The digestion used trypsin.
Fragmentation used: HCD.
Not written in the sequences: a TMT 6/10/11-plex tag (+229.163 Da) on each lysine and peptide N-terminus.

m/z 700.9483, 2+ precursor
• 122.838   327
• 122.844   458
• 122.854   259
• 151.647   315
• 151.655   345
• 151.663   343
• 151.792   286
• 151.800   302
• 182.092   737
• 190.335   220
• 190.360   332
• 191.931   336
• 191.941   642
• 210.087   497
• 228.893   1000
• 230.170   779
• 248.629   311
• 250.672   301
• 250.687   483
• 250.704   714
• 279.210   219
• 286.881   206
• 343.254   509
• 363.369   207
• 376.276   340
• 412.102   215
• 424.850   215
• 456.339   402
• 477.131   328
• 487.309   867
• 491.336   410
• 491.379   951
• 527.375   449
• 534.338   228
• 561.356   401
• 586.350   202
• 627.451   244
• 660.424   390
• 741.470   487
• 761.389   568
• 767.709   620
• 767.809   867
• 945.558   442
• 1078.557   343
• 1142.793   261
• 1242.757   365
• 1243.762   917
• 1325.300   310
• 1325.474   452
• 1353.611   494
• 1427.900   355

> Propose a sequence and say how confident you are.
LLAVDVGQK
Match confidence: near certain

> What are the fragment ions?
376.276: y1; 561.356: y3; 660.424: y4; 945.558: y7; 343.254: b1; 456.339: b2; 527.375: b3; 741.470: b5; 487.309: y2-NH3; 230.170: tag ion